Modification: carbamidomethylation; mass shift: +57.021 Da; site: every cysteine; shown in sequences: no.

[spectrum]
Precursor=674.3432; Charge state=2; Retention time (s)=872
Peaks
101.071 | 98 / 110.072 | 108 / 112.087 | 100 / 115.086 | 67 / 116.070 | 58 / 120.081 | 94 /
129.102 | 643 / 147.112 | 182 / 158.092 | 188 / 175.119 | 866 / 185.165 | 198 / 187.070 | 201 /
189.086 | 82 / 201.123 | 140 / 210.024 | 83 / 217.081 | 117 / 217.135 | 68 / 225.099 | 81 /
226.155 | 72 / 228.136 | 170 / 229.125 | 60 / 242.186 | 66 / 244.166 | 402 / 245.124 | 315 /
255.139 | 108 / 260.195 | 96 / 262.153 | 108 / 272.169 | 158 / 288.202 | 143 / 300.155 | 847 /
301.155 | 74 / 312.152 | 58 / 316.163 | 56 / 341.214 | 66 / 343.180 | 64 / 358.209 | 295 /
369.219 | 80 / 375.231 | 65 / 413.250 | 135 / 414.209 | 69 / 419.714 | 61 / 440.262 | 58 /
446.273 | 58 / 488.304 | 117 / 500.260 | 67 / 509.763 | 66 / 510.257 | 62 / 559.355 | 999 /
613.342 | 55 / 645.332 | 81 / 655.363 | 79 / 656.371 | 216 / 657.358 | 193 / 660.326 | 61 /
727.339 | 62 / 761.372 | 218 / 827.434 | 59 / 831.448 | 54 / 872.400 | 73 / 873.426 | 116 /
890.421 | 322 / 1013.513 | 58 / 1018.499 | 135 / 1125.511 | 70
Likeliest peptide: DTLKETNEELR - 0.99
Modifications: none | Monoisotopic mass: 1346.6678 Da | Bond coverage: 7 of 10 | Neutral mass: 1346.672 Da
Annotated peaks: 112.09 imm(R-NH3); 158.09 y1-NH3; 175.12 y1; 189.09 a2; 217.08 b2; 288.20 y2; 312.15 b3-H2O; 509.76 y8 2+; 660.33 y5; 761.37 y6; 872.40 y7-H2O; 890.42 y7; 1018.50 y8

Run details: Sample origin: Mus musculus. Sample conditions: strain: C57BL/6J; material: retina; extract: global proteome (no glycan enrichment). Peptides were produced with trypsin as the protease. The instrument was LTQ Orbitrap Velos, and the fragmentation method was HCD.